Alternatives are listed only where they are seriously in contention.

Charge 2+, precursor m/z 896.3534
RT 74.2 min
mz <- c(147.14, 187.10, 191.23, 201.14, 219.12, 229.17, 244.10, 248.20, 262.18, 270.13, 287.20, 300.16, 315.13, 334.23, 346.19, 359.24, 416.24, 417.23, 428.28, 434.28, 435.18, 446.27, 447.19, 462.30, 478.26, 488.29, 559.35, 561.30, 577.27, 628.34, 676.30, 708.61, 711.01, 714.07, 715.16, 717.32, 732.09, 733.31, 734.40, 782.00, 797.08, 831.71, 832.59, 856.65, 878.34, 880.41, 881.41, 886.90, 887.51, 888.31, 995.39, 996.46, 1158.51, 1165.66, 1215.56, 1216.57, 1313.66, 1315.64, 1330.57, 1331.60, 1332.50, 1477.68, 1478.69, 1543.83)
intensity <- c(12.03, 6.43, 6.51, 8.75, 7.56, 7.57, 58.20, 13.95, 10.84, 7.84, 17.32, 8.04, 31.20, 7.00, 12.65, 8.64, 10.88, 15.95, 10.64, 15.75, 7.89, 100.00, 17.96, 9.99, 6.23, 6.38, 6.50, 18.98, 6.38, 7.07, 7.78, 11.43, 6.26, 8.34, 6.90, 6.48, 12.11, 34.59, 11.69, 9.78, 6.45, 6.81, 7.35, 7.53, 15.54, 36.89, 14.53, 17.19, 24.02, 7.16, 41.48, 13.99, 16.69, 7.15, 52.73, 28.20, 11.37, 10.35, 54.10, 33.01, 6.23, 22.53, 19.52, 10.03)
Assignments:
m/z 446.27: y4+
m/z 244.10: b3+
m/z 1330.57: y12+
m/z 1215.56: y11+
m/z 995.39: y9+
m/z 880.41: y8+
m/z 733.31: y7+
m/z 1331.60: y12+ iso1
m/z 315.13: b4+
m/z 1216.57: y11+ iso1
m/z 887.51: precursor-H2O++
m/z 1477.68: y13+
m/z 1478.69: y13+ iso1
m/z 561.30: y5+
m/z 447.19: y4+ iso1
m/z 287.20: a4+
m/z 1158.51: y10+
m/z 434.28: a5+
m/z 881.41: y8+ iso1
m/z 996.46: y9+ iso1
m/z 147.14: y1+
m/z 734.40: y7+ iso1
m/z 262.18: y2+
m/z 428.28: y4-H2O+
m/z 462.30: b5+
m/z 676.30: y6+
m/z 832.59: y15++
m/z 559.35: b6-H2O+
m/z 577.27: b6+
Best hit: AGDAFDGYDFGDDPSDK
Assignment confidence: very high
Could also be: none
Modifications: none
Molecular formula: C77H102N18O32
Monoisotopic mass: 1790.6908 Da
Intensity explained: 70%
Cleavages seen: 14 of 16
Neutral mass: 1790.692 Da
Cleavage: one end was not made by the enzyme
Residues whose order the peaks leave open: A1-G2, P14-S15

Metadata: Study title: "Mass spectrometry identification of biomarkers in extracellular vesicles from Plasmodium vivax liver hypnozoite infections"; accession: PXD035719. Plasma-derived extracellular vesicles from P. vivax-infected liver-chimeric FRG huHep mice were profiled by proteomics. Mice were uninfected, infected by mosquito bite or intravenous sporozoites, and some were treated with MMV048, tafenoquine or DMSO to enrich latent hypnozoites. The aim is to find parasite proteins in EVs as hypnozoite biomarkers. Sample details: material: plasma extracellular vesicles. Digested with trypsin. Run on Orbitrap Fusion Lumos, fragmented with HCD. Fragment tolerance: 0.5 m/z.